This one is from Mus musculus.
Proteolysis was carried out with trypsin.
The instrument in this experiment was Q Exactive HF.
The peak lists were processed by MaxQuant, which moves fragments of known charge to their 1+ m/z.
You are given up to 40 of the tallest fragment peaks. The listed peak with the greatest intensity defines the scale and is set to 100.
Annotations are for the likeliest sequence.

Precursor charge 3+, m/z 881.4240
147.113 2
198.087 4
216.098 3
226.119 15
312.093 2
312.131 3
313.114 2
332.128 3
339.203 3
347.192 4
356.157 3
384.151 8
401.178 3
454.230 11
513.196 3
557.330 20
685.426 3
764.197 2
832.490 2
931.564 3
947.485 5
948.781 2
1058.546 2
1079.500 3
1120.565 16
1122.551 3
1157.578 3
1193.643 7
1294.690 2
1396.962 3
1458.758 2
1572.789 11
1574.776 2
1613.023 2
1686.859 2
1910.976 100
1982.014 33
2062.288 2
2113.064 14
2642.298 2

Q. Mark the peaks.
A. 147.11 is y1; 198.09 is b3-18; 216.10 is b3; 226.12 is int(PQ); 312.13 is b4-18; 313.11 is b4-17; 332.13 is int(AEM); 339.20 is int(PQI); 347.19 is y3; 384.15 is b5-17; 401.18 is b5; 454.23 is int(PQID); 513.20 is b6-17; 557.33 is y5; 685.43 is y6; 832.49 is y7; 931.56 is y8; 947.49 is y16-17^2; 1193.64 is y10; 1294.69 is y11; 1572.79 is y13; 1910.98 is y16; 1982.01 is y17; 2113.06 is y18

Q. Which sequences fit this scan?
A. {"GGTNAEMAPQIDYTMMVFKPIAEK": "very high, 99%"}

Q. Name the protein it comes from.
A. RNA 3'-terminal phosphate cyclase (RtcA, Q9D7H3), residues 123 to 146.

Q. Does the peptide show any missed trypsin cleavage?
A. It has none.

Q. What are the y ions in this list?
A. y1, y3, y5, y6, y7, y8, y10, y11, y13, y16, y17 and y18.